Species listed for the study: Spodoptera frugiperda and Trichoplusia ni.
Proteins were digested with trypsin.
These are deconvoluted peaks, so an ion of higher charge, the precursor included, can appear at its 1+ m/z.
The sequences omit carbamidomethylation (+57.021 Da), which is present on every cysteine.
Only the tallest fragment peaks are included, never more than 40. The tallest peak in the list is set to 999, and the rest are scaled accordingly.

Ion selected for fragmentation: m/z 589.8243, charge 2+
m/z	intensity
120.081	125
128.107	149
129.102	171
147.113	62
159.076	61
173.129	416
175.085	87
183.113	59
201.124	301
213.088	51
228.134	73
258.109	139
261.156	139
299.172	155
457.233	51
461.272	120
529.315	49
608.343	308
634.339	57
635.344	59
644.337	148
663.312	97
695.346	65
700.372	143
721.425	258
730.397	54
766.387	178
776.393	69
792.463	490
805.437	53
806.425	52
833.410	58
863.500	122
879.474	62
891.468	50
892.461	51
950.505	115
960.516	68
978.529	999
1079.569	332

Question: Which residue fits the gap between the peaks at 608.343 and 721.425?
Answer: Difference 113.082, in line with leucine or isoleucine (L/I) (residue mass 113.084).

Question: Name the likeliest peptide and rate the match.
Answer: VTN[+0.9840]AAIFTVNK
Est. probability: 99%

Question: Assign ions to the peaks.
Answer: 978.529 is y9, 792.463 is y7, 173.129 is a2, 1079.569 is y10, 608.343 is y5, 201.124 is b2, 721.425 is y6, 129.102 is y1-H2O, 700.372 is b7-H2O, 261.156 is y2, 258.109 is internal N[+0.9840]AA, 120.081 is F immonium, 863.500 is y8, 461.272 is y4, 960.516 is y9-H2O, 147.113 is y1, 183.113 is b2-H2O

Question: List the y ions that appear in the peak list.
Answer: y1, y2, y4, y5, y6, y7, y8, y9 and y10.

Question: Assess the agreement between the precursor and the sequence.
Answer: The calculated m/z comes out at 589.8244, for an error of -0.2 ppm.